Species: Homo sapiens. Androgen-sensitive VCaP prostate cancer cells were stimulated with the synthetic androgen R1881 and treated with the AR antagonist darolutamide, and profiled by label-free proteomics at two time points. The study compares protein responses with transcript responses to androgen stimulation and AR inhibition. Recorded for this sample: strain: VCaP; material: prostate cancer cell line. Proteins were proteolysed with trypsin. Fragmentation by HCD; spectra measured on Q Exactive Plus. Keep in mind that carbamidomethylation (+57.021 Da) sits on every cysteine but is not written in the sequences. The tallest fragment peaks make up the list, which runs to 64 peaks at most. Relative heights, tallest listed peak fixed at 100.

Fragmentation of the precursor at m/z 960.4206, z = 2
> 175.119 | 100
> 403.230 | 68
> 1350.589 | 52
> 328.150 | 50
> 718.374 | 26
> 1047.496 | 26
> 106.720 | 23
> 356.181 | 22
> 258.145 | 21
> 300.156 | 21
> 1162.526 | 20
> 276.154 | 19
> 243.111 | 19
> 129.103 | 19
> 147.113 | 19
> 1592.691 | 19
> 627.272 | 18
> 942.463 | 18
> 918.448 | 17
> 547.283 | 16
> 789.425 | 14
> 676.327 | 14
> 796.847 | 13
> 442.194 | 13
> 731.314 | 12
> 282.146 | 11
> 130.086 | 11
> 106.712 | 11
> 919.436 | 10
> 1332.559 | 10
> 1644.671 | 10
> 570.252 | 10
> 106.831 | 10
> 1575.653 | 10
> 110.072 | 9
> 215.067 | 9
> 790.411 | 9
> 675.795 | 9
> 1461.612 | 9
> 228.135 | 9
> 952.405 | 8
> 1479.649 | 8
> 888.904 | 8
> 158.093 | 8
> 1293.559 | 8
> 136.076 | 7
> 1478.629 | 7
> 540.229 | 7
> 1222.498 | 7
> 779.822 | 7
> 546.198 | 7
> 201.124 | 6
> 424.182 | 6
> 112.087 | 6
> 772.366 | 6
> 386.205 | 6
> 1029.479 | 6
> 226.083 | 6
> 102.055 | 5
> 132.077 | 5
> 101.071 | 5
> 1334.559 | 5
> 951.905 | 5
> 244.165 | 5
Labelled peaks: 147.113 = y1, 276.154 = y2, 547.283 = y4, 676.327 = y5, 918.448 = y7, 1047.496 = y8, 1162.526 = y9, 1293.559 = y10, 1350.589 = y11, 675.795 = y11^2, 1478.629 = y12, 1592.691 = y13, 796.847 = y13^2, 888.904 = y15^2, 215.067 = b2, 328.150 = b3, 442.194 = b4, 570.252 = b5, 627.272 = b6, 1644.671 = b14, 129.103 = y1-H2O, 130.086 = y1-NH3, 258.145 = y2-H2O, 1029.479 = y8-H2O, 1332.559 = y11-H2O, 1461.612 = y12-NH3, 731.314 = y12-NH3^2, 1575.653 = y13-NH3, 424.182 = b4-H2O, 300.156 = a3, 951.905 = p-NH3^2, 228.135 = int. IN, 243.111 = int. NQ, 101.071 = imm Q, 102.055 = imm E, 112.087 = imm R-NH3, 952.405 = p-NH3^2 M+1
Likeliest peptide: [Formyl]-DAINQGMDEELERDEK - 0.90
Mods: formylation on the N-terminus | Formula: C76H122N22O34S | Calculated mass: 1918.8215 Da | Precursor error: +2.7 ppm | Explained intensity: 56% | Bond coverage: 13 of 15 | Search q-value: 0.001 | Source protein: Pyruvate dehydrogenase E1 component subunit beta, mitochondrial (PDHB, P11177) | Neutral mass: 1918.827 Da